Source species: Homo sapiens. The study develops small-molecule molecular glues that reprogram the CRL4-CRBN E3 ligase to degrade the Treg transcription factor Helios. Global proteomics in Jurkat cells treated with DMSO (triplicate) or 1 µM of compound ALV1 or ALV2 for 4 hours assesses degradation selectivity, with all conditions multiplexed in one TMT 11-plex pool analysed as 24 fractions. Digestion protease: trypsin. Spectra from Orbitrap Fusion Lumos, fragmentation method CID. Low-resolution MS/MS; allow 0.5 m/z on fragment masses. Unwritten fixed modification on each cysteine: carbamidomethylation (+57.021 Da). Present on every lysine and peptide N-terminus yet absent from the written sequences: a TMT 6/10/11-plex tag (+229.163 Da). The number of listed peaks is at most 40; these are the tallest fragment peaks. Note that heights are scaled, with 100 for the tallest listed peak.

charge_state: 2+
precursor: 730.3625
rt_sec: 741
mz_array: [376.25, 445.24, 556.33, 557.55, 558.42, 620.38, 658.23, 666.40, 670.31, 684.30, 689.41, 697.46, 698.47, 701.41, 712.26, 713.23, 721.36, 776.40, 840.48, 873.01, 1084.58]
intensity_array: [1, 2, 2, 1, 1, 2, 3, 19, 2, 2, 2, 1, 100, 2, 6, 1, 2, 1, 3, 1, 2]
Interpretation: M(+15.99)QDTSEM(+15.99)K (highly likely)
Error: +0.3 ppm; Intensity explained: 4%; Bond coverage: 1 of 7; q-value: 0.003; Taxon: Homo sapiens; Stretches of unproven order: M1-D3, T4-K8
Assignments: 620.38: b3, 840.48: y5